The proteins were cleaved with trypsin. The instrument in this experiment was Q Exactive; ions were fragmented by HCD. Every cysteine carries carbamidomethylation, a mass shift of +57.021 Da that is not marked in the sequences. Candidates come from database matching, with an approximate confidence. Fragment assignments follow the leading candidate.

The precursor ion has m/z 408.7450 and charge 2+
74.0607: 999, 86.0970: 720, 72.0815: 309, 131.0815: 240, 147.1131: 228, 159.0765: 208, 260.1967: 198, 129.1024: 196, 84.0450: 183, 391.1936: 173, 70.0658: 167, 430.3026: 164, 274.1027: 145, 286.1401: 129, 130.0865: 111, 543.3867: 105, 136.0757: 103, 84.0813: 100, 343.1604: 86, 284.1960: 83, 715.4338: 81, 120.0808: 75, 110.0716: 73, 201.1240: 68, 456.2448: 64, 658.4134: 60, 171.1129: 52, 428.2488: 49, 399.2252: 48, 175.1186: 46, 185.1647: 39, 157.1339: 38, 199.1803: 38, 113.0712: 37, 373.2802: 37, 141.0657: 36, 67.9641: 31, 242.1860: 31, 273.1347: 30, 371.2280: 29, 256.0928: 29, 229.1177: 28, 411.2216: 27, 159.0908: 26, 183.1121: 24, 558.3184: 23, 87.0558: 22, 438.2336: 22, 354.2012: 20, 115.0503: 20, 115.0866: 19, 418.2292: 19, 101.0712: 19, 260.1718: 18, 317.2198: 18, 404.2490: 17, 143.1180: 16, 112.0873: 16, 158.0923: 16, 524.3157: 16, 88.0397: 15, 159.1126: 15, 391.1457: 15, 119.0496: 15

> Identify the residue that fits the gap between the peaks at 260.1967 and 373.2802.
The gap amounts to 113.0835; the matching residue is leucine or isoleucine (L/I) at residue mass 113.0841.

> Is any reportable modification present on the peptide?
No modifications to list.

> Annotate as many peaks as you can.
y1 147.11, y2 260.20, y3 373.28, y4 430.30, y5 543.39, y6 658.41, y7 715.43, b2 159.08, b3 274.10, y1-H2O 129.10, y1-NH3 130.09, y2-H2O 242.19, b2-H2O 141.07, b3-H2O 256.09, a1 74.06, a2 131.08, int. IG-CO 143.12, int. IG 171.11, int. DI-CO 201.12, int. DI 229.12, int. IGL 284.20, int. GDI 286.14, int. GDIG 343.16, int. DIGL 399.23, Imm-K-NH3 84.08, Imm-L/I 86.10, Imm-D 88.04

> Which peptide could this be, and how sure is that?
#1 TGDIGLLK (0.99)

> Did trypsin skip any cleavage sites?
Missed sites: 0.